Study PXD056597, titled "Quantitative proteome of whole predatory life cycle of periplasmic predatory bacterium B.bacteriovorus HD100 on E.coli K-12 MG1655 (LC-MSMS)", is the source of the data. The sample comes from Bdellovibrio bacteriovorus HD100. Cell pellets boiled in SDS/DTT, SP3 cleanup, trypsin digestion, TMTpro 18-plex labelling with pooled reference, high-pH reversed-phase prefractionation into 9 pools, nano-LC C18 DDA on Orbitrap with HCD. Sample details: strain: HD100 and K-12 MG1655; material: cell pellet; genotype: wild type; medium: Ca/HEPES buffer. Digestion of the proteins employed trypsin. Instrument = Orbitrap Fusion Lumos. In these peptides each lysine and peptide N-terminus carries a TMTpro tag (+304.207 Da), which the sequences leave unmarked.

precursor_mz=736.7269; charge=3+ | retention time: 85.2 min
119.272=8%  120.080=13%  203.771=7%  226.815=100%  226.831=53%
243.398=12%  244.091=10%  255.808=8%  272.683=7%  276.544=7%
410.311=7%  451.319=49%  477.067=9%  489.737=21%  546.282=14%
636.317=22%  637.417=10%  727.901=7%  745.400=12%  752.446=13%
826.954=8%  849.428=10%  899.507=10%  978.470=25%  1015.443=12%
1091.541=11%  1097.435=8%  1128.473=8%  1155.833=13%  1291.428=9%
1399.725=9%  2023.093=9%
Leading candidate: DSEVNELFAFDSVK
How sure: very high
Close rivals: none in contention
Chemical formula: C87[13C]14H156N18[15N]4O32; Theoretical neutral mass: 2207.1607 Da; Precursor error: -0.8 ppm; Share of listed intensity explained: 32%; Bonds covered: 8 of 13; Source protein: TonB-dependent siderophore receptor, putative (Bd1392, Q6MN69); Residues: 413-426; Species: Bdellovibrio bacteriovorus
Fragment matches: y1 +K (451.32); y3 +SV (637.42); y4 +D (752.45); y5 +F (899.51); b3 +DSE (636.32); b5 +VN (849.43); b6 +E (978.47); b7 +L (1091.54); immonium F (120.08)